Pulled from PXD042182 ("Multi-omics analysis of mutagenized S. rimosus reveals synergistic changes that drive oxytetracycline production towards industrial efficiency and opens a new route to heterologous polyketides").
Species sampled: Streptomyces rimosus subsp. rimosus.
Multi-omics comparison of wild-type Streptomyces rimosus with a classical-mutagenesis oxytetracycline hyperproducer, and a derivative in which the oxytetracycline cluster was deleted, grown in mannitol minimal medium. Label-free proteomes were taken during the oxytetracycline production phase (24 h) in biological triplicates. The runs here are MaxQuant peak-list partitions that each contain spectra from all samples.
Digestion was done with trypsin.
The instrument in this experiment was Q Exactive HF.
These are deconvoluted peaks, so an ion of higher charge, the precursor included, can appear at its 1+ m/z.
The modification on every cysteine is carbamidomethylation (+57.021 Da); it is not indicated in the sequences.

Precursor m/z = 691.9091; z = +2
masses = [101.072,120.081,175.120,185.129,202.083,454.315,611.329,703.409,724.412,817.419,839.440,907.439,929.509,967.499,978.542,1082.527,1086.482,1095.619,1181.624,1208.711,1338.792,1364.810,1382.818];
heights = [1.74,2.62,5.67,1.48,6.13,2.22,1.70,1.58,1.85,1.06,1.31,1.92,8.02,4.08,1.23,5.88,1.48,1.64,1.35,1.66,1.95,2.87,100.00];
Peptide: LALRPEGTASVLR [0.90]
Mods: none
Monoisotopic mass: 1381.8041 Da
Error: -0.4 ppm
Intensity explained: 77%
From protein: Histidine--tRNA ligase (hisS, A0ABY3ZAT1)
Observed mass: 1381.804 Da
Stretches of unproven order: L1-A2, L3-R4, P5-E6, G7-V11
Labelled peaks: {"y1": 175.120, "y7": 703.409, "y9": 929.509, "b2": 185.129, "b4": 454.315, "b11": 1095.619, "b12": 1208.711, "b10-H2O": 978.542, "parent": 1382.818}